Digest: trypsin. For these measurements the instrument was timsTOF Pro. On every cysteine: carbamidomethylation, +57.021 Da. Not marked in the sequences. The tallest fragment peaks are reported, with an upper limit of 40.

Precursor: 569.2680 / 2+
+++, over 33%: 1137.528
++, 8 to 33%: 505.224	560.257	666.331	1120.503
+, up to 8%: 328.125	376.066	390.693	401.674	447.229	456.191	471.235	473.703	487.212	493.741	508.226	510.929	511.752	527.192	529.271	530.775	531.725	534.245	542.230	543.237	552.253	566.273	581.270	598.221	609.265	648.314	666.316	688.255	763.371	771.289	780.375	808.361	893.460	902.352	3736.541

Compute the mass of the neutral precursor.
1136.521 Da, obtained as 2 × (m/z − 1.00728).

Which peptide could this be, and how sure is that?
DELNHTGSHK (0.99)

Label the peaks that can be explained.
390.693 is y7^2, 447.229 is y8^2, 487.212 is b9-18^2, 511.752 is y9^2, 529.271 is y5, 560.257 is prec-18^2, 581.270 is a5, 609.265 is b5, 648.314 is y6-18, 666.331 is y6, 780.375 is y7, 893.460 is y8, 1137.528 is prec

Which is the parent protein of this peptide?
Tryptophan synthase beta chain (trpB, P12290), residues 90 to 99.